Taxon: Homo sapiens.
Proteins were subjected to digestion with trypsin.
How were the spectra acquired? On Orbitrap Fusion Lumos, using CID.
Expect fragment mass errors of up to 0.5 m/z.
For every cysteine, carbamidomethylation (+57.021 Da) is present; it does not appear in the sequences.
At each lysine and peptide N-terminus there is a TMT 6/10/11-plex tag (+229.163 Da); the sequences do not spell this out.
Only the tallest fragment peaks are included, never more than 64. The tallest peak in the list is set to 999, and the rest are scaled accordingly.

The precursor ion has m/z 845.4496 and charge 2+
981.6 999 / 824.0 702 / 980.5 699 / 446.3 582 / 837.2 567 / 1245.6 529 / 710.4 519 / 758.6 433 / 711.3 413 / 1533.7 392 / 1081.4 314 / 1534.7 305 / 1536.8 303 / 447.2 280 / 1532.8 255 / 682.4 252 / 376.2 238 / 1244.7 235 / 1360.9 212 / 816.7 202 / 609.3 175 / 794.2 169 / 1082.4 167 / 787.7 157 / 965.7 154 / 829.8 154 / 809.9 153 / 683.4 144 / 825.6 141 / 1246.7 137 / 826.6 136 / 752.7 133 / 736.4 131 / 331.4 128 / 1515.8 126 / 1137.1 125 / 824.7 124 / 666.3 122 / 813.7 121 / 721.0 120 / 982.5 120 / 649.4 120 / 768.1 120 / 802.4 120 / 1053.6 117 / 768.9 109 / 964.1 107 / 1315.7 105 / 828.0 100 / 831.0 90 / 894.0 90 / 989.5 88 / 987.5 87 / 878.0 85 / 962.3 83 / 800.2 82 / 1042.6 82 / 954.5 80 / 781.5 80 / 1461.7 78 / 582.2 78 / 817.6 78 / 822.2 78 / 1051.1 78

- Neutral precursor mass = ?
  Neutral mass: 1688.885 Da; formula: (m/z − 1.00728) × 2.

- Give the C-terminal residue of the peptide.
  Lysine, written K.

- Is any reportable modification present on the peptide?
  No, there is none to report.

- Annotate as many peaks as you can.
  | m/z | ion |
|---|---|
| 376.2 | y1 |
| 649.4 | y3 |
| 736.4 | y4 |
| 980.5 | y6 |
| 1244.7 | y8 |
| 446.3 | b2 |
| 609.3 | b3 |
| 710.4 | b4 |
| 954.5 | b6 |
| 682.4 | a4 |

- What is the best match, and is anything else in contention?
  #1 TDYTPFSCLK 0.99

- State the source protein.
  DNA primase large subunit (PRIM2, P49643), residues 360 to 369.

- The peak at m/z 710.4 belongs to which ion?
  m/z 710.4, ion b4, the first 4 residues (TDYT), charge 1+.